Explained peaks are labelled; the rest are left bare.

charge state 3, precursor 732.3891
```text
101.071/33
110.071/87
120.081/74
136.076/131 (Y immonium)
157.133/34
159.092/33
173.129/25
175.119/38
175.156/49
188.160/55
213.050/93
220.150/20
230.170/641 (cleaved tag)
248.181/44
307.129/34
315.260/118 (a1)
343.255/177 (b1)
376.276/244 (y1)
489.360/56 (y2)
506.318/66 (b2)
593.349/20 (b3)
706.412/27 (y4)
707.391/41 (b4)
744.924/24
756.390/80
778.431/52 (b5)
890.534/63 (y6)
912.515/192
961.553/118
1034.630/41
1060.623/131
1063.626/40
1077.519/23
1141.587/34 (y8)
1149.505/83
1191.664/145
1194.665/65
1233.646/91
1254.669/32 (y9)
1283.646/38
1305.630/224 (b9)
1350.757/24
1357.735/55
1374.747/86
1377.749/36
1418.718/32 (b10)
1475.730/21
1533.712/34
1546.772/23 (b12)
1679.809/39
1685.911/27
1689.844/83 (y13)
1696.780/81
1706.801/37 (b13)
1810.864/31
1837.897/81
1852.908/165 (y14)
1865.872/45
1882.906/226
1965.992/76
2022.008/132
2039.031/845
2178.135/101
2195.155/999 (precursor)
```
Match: (+229.16)-LYSNAYLNDLAGC(+57.02)IK(+229.16), carrying a sodium ion in place of a proton (+21.982 Da) at an undetermined site
Posterior probability: 90%
Organism: Homo sapiens
Neutral mass: 2194.145 Da

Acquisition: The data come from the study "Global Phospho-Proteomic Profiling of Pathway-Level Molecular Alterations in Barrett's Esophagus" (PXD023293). The sample comes from Homo sapiens. Recorded for this sample: material: esophageal biopsy; multiplexed: Barrett's esophagus, paired adjacent normal and non-Barrett's control biopsies. Digested with trypsin. Spectra from Q Exactive HF-X. The software merged each recognised isotope cluster into one peak at charge 1.